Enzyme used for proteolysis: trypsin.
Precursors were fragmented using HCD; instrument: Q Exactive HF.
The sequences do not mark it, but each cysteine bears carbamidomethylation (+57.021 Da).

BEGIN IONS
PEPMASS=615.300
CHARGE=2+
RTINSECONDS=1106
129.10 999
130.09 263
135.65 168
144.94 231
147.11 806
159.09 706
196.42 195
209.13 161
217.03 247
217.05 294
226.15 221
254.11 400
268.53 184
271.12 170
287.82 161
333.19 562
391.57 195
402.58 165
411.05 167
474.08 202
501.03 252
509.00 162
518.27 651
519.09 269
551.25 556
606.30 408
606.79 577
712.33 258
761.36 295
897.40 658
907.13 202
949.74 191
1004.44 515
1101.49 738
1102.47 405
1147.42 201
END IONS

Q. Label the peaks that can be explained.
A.
m/z 147.11: y1 +K
m/z 333.19: y2 +W
m/z 518.27: y4 +GQ
m/z 761.36: y7 +GAD
m/z 1004.44: y9 +NE
m/z 1101.49: y10 +P
m/z 551.25: y10++
m/z 226.15: b2 +KP
m/z 712.33: b7
m/z 897.40: b9 +GQ
m/z 129.10: y1-H2O
m/z 130.09: y1-NH3
m/z 209.13: b2-NH3
m/z 606.30: prec-H2O++
m/z 606.79: prec-NH3++
m/z 159.09: Imm-W

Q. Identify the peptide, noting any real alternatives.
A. KPNEGADGQWK
Match confidence: 0.99

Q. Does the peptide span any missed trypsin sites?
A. Missed sites: 0.